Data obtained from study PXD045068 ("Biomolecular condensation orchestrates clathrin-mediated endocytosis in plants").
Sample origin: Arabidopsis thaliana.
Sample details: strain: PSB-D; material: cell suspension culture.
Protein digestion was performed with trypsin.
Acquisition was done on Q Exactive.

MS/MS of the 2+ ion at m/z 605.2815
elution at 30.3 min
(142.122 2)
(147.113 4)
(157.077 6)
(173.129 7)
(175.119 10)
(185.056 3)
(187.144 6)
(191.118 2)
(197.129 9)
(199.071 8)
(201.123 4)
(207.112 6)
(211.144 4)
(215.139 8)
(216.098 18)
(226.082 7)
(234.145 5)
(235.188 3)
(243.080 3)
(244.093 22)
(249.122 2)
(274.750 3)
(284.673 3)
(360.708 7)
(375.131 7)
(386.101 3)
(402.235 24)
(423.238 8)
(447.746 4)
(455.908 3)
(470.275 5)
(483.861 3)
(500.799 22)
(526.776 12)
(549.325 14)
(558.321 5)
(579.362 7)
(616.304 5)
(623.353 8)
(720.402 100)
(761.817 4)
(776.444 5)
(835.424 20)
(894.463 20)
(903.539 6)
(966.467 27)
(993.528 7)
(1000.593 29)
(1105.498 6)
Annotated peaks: 175.119 is y1 +R, 423.238 is y3 +TF, 623.353 is y5 +SL, 720.402 is y6 +P, 360.708 is y6^2, 835.424 is y7 +D, 966.467 is y8 +M, 244.093 is b2 +NE, 375.131 is b3 +M, 226.082 is b2-H2O, 216.098 is a2, 173.129 is SL-CO internal, 187.144 is LT-CO internal, 197.129 is LT-H2O internal, 201.123 is SL internal, 215.139 is LT internal, 249.122 is TF internal
Best candidate: NEMDPSLTFR, confident
Mods: none | Molecular formula: C51H80N14O18S | Monoisotopic mass: 1208.5496 Da | Mass error: -0.9 ppm | Matched intensity: 53% | Backbone bonds with an ion: 6 of 9 | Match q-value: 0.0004 | Measured neutral mass: 1208.548 Da